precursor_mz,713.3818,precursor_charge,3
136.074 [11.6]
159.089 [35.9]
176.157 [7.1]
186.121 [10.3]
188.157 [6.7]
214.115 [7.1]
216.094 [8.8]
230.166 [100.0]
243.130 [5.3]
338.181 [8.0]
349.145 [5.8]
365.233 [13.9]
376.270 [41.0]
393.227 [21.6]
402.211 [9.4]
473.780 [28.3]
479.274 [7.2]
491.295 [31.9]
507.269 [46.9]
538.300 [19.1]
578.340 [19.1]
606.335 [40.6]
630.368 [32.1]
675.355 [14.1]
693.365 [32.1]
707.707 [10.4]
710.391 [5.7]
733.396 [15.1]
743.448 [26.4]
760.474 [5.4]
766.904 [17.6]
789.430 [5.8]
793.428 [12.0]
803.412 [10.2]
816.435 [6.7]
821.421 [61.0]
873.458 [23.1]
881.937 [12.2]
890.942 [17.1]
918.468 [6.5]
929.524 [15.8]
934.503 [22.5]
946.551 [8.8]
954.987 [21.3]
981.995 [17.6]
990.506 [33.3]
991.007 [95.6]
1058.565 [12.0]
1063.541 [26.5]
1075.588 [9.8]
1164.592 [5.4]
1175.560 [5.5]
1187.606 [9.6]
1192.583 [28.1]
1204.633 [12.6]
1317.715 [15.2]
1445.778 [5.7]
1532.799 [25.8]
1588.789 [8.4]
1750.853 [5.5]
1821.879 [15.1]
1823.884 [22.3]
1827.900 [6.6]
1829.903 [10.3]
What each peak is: 136.074 [Imm-Y]; 159.089 [Imm-W]; 186.121 [NV-CO internal]; 214.115 [NV internal]; 216.094 [SQ internal]; 230.166 [intact tag]; 243.130 [LE internal]; 365.233 [a1]; 376.270 [y1]; 393.227 [b1]; 473.780 [y5^2]; 479.274 [a2]; 491.295 [y2]; 507.269 [b2]; 538.300 [y6^2]; 578.340 [a3]; 606.335 [b3]; 630.368 [y3-NH3]; 675.355 [b4-H2O]; 693.365 [b4]; 707.707 [p-NH3^3]; 743.448 [y4-NH3]; 760.474 [y4]; 766.904 [y10^2]; 793.428 [a5]; 803.412 [b5-H2O]; 816.435 [y11^2]; 821.421 [b5]; 873.458 [y12^2]; 881.937 [b12^2]; 929.524 [y5-NH3]; 934.503 [b6]; 946.551 [y5]; 1058.565 [y6-NH3]; 1063.541 [b7]; 1075.588 [y6]; 1164.592 [a8]; 1175.560 [b8-NH3]; 1187.606 [y7-NH3]; 1192.583 [b8]; 1204.633 [y7]; 1317.715 [y8]; 1445.778 [y9]; 1532.799 [y10]
Likeliest peptide: [TMT6plex]-YNVSQLEEWLRDK[TMT6plex], probability 99%
Calculated monoisotopic mass: 2137.1573 Da; Precursor error: -15.8 ppm; Bonds covered: 11 of 12; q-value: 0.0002; From protein: Unconventional myosin-Va (Myo5a, Q99104); Protein's organism: Mus musculus; Measured neutral mass: 2137.124 Da

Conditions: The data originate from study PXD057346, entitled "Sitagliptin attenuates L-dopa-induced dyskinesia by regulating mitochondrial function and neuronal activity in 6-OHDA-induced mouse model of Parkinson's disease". Taxonomy: Mus musculus. The study tests whether sitagliptin, an antidiabetic drug, reduces L-dopa-induced dyskinesia in a mouse model of Parkinson's disease made by unilateral 6-OHDA lesion. Lesioned mice received L-dopa with vehicle or with sitagliptin for 11 days, and striatal proteomes were compared by TMT 11-plex labelling with high-pH fractionation. The proteins underwent trypsin digestion. Spectra from Orbitrap Exploris 240, fragmentation method HCD.